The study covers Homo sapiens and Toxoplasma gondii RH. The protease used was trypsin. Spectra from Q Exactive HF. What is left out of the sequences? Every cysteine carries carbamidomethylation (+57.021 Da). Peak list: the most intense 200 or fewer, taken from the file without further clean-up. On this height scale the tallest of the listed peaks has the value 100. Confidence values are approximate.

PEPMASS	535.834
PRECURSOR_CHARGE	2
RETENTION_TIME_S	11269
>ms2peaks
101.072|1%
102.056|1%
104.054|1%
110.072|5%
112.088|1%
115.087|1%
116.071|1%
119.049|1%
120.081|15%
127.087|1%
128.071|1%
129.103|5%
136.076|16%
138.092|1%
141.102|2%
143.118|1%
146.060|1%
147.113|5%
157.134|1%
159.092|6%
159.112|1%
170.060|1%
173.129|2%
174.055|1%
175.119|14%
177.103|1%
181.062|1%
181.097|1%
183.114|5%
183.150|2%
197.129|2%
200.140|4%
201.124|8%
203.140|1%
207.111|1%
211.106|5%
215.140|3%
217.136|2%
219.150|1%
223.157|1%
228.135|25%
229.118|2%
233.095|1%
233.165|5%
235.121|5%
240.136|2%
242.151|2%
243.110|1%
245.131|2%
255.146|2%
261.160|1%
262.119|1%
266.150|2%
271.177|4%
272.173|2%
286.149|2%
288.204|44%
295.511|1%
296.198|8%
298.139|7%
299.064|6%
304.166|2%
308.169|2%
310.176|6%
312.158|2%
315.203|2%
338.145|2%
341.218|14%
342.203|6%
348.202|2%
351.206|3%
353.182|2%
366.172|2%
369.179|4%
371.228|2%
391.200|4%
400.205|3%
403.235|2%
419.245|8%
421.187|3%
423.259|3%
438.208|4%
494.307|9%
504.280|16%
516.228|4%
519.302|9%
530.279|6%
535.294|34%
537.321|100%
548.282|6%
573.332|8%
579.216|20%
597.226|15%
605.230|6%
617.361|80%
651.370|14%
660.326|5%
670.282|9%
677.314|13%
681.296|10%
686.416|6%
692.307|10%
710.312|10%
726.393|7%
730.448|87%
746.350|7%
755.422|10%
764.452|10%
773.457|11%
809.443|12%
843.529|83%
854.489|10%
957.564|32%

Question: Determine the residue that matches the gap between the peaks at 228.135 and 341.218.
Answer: That is a gap of 113.083, so it matches leucine or isoleucine (L/I) (residue mass 113.084).

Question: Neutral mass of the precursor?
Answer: Evaluating 2 × (m/z − 1.00728) gives 1069.653 Da.

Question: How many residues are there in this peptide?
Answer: 9 residues in total.

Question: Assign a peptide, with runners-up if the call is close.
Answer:
* LNLLITDLR [99%]

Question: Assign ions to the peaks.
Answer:
| m/z | ion |
|---|---|
| 175.119 | y1 |
| 288.204 | y2 |
| 403.235 | y3 |
| 504.280 | y4 |
| 617.361 | y5 |
| 730.448 | y6 |
| 843.529 | y7 |
| 957.564 | y8 |
| 228.135 | b2 |
| 341.218 | b3 |
| 271.177 | y2-NH3 |
| 211.106 | b2-NH3 |
| 200.140 | a2 |
| 197.129 | int IT-H2O |
| 201.124 | int DL-CO |
| 215.140 | int IT |
| 229.118 | int DL |
| 112.088 | imm. R-NH3 |

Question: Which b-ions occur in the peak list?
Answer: b2 and b3.

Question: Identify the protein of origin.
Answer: Dynein heavy chain, cytoplasmic (TGVEG_294550, A0A125YWN6, Toxoplasma gondii), residues 1471 to 1479; the same sequence is also encoded elsewhere (other genes: 1).

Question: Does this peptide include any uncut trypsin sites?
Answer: Missed cleavages: none.

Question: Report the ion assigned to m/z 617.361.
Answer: The identity of the m/z 617.361 peak is y5: the last 5 residues (ITDLR), charge 1+.